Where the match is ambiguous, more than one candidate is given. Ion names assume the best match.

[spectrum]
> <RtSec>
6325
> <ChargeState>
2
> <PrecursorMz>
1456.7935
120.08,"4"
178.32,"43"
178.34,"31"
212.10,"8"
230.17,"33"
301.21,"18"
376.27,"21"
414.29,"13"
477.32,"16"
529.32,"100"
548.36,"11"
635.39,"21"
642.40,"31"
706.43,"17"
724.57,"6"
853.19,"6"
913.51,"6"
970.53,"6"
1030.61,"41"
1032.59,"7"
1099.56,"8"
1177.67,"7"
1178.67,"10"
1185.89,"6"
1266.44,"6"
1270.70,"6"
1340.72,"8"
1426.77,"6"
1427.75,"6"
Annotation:
376.27,y1 +K(+229.16)
477.32,y2 +T
548.36,y3 +A
635.39,y4 +S
706.43,y5 +A
1030.61,y8 +PNI
1177.67,y9 +F
301.21,b1 +(+229.16)-A
414.29,b2 +L
529.32,b3 +D
642.40,b4 +L
913.51,b7 +PSS
970.53,b8 +G
1340.72,b12
212.10,internal PN
120.08,imm F
230.17,tag ion
1178.67,y9 M+1
Top candidate: (+229.16)-ALDLPSSGEGLAFFTFPNIASATK(+229.16) [very strong, 99%]
Monoisotopic mass: 2911.5737 Da | Protein: Heme oxygenase 1 (HMOX1, P09601) | Residues: 154-177 | Organism: Homo sapiens | Measured neutral mass: 2911.572 Da | Residues whose order the peaks leave open: P5-S7, E9-A12, F13-T15, P17-I19

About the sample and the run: Sample origin: Homo sapiens. The sample: material: cultured cells. Peptides were produced with trypsin as the protease. MS/MS on Orbitrap Fusion Lumos, fragmentation by HCD.